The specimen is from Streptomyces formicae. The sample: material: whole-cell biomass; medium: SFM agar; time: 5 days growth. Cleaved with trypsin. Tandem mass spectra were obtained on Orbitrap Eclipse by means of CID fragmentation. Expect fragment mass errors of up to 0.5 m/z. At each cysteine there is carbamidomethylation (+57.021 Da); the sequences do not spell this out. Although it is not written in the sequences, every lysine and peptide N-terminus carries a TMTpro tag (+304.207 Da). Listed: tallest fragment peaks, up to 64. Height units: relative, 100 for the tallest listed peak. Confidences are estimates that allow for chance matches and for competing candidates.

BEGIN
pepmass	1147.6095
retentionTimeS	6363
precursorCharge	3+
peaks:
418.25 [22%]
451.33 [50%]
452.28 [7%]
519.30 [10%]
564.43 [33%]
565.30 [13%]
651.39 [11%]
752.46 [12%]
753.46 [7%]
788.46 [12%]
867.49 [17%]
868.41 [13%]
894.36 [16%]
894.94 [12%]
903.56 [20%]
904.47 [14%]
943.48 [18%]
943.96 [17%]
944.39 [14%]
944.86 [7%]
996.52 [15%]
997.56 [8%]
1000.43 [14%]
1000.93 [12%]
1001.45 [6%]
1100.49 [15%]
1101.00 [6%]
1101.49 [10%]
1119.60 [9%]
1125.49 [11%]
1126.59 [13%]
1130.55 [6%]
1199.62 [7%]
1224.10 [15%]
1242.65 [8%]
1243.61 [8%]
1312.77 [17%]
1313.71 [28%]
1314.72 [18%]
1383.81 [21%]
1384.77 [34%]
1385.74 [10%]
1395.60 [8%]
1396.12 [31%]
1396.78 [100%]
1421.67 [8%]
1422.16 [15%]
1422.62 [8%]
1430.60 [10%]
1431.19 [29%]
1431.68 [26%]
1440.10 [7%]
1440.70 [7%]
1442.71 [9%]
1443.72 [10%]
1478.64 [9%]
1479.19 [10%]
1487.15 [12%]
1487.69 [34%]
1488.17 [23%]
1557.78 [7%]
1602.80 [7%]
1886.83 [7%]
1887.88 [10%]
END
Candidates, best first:
* ITPTADPQALAGCDAVIEAVFEDTSLK (99%)
Formula: C139[13C]14H248N32[15N]4O50S | Precursor error: +0.7 ppm | Intensity explained: 49% | Backbone bonds with an ion: 19 of 26 | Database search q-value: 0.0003 | Taxon: Streptomyces formicae | Order not fixed by the main ion series: P3-A5, P7-A9, C13-A15, V20-F21
Fragment annotation: 418.25 b1, 451.33 y1, 452.28 y1 13C, 519.30 b2, 564.43 y2, 565.30 y2 13C, 651.39 y3, 752.46 y4, 753.46 y4 13C, 788.46 b5, 867.49 y5, 894.36 b15++, 903.56 b6, 904.47 b6 13C, 943.48 b16++, 996.52 y6, 997.56 y6 13C, 1000.43 b7 or b17++, 1000.93 y15++, 1126.59 y7-NH3, 1199.62 b9, 1242.65 y8, 1243.61 y8 13C, 1312.77 b10, 1313.71 y9, 1314.72 y9 13C, 1383.81 b11, 1396.12 b24++, 1440.70 b12, 1442.71 y10, 1443.72 y10 13C